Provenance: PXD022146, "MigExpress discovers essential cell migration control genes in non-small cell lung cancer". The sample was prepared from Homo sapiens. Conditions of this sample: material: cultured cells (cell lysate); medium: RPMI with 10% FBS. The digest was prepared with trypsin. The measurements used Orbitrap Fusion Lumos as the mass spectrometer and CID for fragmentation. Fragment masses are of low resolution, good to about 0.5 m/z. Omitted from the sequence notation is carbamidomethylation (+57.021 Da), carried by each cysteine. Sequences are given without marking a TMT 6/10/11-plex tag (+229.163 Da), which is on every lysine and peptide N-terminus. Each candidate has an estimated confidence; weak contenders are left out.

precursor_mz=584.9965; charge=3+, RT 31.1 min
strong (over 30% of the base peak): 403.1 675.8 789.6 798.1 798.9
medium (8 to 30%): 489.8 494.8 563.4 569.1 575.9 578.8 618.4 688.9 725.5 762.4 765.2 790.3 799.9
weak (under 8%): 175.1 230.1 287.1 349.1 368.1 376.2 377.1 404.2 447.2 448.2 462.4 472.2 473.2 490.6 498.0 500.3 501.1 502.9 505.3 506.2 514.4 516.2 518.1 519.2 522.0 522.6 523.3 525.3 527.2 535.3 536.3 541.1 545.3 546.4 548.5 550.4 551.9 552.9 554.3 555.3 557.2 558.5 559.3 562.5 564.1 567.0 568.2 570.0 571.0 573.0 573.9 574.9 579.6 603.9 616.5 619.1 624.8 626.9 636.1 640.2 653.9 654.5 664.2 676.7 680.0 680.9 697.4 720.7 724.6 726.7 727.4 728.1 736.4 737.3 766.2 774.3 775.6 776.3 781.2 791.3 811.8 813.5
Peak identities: 175.1: y1, 377.1: b1, 403.1: y3, 404.2: y3+i, 494.8: y6²⁺, 505.3: b2, 518.1: y4, 559.3: y7²⁺, 618.4: b6²⁺, 636.1: b3, 675.8: b7²⁺, 688.9: y9²⁺, 725.5: b8²⁺, 765.2: b4, 766.2: b4+i, 789.6: b9²⁺
Putative peptide: FQMELKDVER (very high, 99%)
Elemental formula: C72[13C]8H131N17[15N]2O22S
Precursor error: +1.8 ppm
Bond coverage: 8 of 9
Protein match: DNA repair protein RAD50 (RAD50, Q92878)
Location: 798-807
Measured neutral mass: 1751.968 Da
Order not shown by the fragments: L5-K6